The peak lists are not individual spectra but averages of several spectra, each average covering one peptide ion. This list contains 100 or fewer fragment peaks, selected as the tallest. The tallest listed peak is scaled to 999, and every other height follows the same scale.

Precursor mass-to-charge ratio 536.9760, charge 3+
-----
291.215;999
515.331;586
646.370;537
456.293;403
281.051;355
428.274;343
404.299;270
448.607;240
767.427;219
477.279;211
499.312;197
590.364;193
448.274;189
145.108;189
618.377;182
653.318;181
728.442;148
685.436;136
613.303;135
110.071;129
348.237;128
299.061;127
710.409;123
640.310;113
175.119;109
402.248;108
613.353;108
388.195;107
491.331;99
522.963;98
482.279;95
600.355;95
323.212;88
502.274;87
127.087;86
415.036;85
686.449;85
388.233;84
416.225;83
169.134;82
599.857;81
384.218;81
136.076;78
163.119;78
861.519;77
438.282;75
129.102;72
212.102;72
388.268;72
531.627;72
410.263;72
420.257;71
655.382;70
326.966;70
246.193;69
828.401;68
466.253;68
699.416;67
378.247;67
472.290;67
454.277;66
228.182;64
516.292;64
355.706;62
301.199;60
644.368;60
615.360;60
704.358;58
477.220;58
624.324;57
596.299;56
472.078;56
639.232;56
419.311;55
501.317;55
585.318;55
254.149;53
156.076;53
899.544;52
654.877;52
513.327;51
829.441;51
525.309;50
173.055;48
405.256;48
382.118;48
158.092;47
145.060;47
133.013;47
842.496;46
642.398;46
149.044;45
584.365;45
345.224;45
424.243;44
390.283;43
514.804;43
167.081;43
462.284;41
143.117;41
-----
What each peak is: 291.22: y1 +K(itraq4), 428.27: y2 +H, 499.31: y3 +A, 613.35: y4 +N, 710.41: y5 +P, 355.71: y5++, 767.43: y6 +G, 384.22: y6++, 482.28: y8++ +PV, 345.22: b2 +(itraq4)-IS, 515.33: b4 +LG, 646.37: b5 +M, 842.50: b7 +PV, 410.26: y2-H2O, 618.38: a5, 254.15: int. PVG, 110.07: imm H, 145.11: cleaved tag
Best hit: (itraq4)-ISLGMPVGPNAHK(itraq4) - firm
Share of listed intensity explained: 36%
Bonds covered: 9 of 12
Order not shown by the fragments: I1-S2, L3-G4, P6-V7

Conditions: Species: Plasmodium falciparum. Fragmented by HCD.